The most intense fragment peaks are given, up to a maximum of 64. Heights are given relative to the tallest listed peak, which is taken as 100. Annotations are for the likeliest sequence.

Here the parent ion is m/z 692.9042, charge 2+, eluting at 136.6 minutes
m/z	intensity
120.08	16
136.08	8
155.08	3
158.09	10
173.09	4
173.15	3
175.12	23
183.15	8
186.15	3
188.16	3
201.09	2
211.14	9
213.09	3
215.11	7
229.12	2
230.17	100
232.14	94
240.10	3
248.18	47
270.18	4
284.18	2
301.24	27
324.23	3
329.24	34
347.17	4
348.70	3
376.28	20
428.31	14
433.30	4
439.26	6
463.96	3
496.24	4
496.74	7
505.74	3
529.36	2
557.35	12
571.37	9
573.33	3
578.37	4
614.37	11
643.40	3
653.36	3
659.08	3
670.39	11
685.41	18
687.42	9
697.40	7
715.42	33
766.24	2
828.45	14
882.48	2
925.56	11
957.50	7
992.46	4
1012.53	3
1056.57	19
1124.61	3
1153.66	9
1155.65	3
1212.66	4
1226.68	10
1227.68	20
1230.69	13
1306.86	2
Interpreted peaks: y1 +R at 175.12, y2 +G at 232.14, y3 +D at 347.17, y5 +LI at 573.33, y6 +P at 670.39, y8 +GT at 828.45, y9 +E at 957.50, y10 +V at 1056.57, b1 +[+229.1629]-V at 329.24, b2 +V at 428.31, b3 +E at 557.35, b4 +G at 614.37, b5 +T at 715.42, b7 +PL at 925.56, b9 +ID at 1153.66, y1-NH3 at 158.09, y2-NH3 at 215.11, y6-NH3 at 653.36, b5-H2O at 697.40, a1 at 301.24, a3 at 529.36, a5 at 687.42, internal PL-CO at 183.15, internal PL at 211.14, internal VE at 229.12, internal PLI at 324.23, internal PLID at 439.26, tag ion at 230.17
Sequence: [+229.1629]-VVEGTPLIDGR (confidence 0.99)
PTMs: a TMT 6/10/11-plex tag on the N-terminus
Chemical formula: C58[13C]4H106N15[15N]O19
Intensity explained: 66%
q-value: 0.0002
From protein: Delta(14)-sterol reductase LBR (LBR, Q14739)
Position in protein: 280-290
Taxon: Homo sapiens
Order not shown by the fragments: none

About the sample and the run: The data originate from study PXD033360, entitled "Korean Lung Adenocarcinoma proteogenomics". The sample derives from Homo sapiens. Conditions of this sample: material: lung tissue; clinical group: never-smoker lung adenocarcinoma without EGFR or ALK alteration; extract: tryptic peptides, high-pH reversed-phase fraction, global proteome; fraction: 10. The peptides result from digestion with trypsin. Instrument: Q Exactive; fragmentation: HCD.